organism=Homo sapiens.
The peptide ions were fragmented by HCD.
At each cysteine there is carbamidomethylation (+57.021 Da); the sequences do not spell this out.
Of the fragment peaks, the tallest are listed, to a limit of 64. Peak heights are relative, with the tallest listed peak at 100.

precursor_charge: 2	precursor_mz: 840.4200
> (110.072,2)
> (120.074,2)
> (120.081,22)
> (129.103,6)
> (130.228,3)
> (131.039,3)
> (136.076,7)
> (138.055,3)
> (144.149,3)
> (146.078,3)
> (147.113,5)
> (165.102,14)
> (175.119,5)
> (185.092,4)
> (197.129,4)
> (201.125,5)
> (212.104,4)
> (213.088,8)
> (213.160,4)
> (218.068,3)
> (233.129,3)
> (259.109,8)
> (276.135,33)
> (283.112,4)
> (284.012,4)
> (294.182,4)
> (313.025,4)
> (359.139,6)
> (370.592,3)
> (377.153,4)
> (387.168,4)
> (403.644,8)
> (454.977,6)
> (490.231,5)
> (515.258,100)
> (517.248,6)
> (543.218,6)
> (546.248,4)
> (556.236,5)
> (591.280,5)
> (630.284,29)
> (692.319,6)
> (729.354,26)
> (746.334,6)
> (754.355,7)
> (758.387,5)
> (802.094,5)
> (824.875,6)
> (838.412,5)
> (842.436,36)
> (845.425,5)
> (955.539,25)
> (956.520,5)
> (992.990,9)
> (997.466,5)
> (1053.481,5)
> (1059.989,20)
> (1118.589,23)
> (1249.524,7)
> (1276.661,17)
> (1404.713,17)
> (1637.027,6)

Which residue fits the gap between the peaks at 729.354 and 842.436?
For a gap of 113.082, the match is leucine or isoleucine (L/I), with residue mass 113.084.

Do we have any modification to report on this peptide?
None.

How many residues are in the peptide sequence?
A total of 14 residues.

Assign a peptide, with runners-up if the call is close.
FQQGTYLLVDPNER
Confidence: 0.90

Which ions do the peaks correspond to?
y4: 515.258
y7: 842.436
b2: 276.135
y5: 630.284
y6: 729.354
y9: 1118.589
immonium F: 120.081
y11: 1276.661
y12: 1404.713
b2-NH3: 259.109
int. DP: 213.088
immonium Y: 136.076
b7: 838.412
y1: 175.119
int. LV: 213.160
int. DP-CO: 185.092
b3-NH3: 387.168
int. PN: 212.104